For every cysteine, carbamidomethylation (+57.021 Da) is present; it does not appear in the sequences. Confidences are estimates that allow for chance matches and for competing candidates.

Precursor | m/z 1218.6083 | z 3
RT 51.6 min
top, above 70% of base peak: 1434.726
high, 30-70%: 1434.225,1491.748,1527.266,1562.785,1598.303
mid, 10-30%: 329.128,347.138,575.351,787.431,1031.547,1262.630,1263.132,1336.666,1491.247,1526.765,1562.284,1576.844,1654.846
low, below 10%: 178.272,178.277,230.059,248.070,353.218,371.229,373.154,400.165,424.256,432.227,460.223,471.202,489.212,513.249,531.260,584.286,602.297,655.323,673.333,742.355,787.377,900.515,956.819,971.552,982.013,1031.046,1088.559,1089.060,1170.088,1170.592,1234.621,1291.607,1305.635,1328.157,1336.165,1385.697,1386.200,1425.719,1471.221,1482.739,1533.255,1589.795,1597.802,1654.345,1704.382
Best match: CSVIAAANPVFGQYDVNRDPH[+15.9949]QNIALPDSLLSR (uncertain); CSVIAAANPVFGQYDVNRDP[+15.9949]HQNIALPDSLLSR (outside chance)
Annotation, assuming the first: 230.059 -> b2-H2O, 248.070 -> b2, 329.128 -> b3-H2O, 347.138 -> b3, 371.229 -> internal SVIA, 432.227 -> a4, 460.223 -> b4, 513.249 -> b5-H2O, 531.260 -> b5, 575.351 -> y5, 584.286 -> b6-H2O, 602.297 -> b6, 655.323 -> b7-H2O, 673.333 -> b7, 787.377 -> b8, 787.431 -> y7, 900.515 -> y8, 971.552 -> y9, 1031.046 -> y18 2+, 1031.547 -> y18 2+ isotope, 1088.559 -> y19 2+, 1089.060 -> y19 2+ isotope, 1170.088 -> y20 2+, 1170.592 -> y20 2+ isotope, 1262.630 -> y22 2+, 1263.132 -> y22 2+ isotope, 1336.165 -> y23 2+, 1336.666 -> y23 2+ isotope, 1385.697 -> y24 2+, 1386.200 -> y24 2+ isotope, 1425.719 -> y25-NH3 2+, 1491.247 -> y26 2+, 1491.748 -> y26 2+ isotope, 1526.765 -> y27 2+, 1527.266 -> y27 2+ isotope, 1562.284 -> y28 2+, 1562.785 -> y28 2+ isotope, 1576.844 -> y14, 1597.802 -> y29 2+, 1654.345 -> y30 2+

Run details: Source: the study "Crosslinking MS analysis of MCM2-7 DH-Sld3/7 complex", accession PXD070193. organism=Saccharomyces cerevisiae. Proteins were subjected to digestion with trypsin. Instrument = Orbitrap Fusion Lumos.